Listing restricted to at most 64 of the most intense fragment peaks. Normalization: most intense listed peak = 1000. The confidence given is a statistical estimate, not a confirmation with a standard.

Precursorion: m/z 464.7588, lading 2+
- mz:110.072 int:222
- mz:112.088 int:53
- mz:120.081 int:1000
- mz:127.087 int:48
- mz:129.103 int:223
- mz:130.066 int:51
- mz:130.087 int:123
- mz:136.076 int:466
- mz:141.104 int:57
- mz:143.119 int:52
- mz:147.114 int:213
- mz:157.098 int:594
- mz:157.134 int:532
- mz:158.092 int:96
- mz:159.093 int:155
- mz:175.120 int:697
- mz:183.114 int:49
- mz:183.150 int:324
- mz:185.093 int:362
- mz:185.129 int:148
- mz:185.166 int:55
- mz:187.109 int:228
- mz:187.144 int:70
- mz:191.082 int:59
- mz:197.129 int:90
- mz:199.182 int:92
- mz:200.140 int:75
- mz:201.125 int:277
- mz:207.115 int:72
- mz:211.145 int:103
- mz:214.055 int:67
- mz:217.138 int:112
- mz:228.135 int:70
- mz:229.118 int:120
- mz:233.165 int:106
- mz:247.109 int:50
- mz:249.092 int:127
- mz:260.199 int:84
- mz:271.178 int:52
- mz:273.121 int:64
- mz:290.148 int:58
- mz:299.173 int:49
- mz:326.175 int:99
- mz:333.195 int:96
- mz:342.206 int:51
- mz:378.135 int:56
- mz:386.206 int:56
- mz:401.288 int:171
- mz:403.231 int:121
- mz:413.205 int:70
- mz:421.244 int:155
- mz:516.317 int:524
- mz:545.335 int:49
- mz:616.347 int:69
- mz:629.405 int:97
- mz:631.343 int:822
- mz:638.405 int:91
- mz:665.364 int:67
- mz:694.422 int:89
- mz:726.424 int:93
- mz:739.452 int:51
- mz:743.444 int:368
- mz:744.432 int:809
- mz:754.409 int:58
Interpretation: SPLDILDR
Certainty: 50%
Could also be: SPLDLLDR, probability 50%
Mass alone cannot separate the I and L versions.
Matched peaks, taking the likeliest candidate: {"112.088": "Imm-R-NH3", "157.098": "a2", "158.092": "y1-NH3", "175.120": "y1", "185.093": "b2", "273.121": "y2-NH3", "290.148": "y2", "326.175": "int. PLD", "342.206": "int. LDI", "386.206": "y3-NH3", "403.231": "y3", "413.205": "b4", "421.244": "y7++", "516.317": "y4", "631.343": "y5", "726.424": "y6-H2O", "744.432": "y6", "754.409": "b7"}

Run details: Enzymatic digestion was performed using trypsin. Peptides were fragmented with HCD.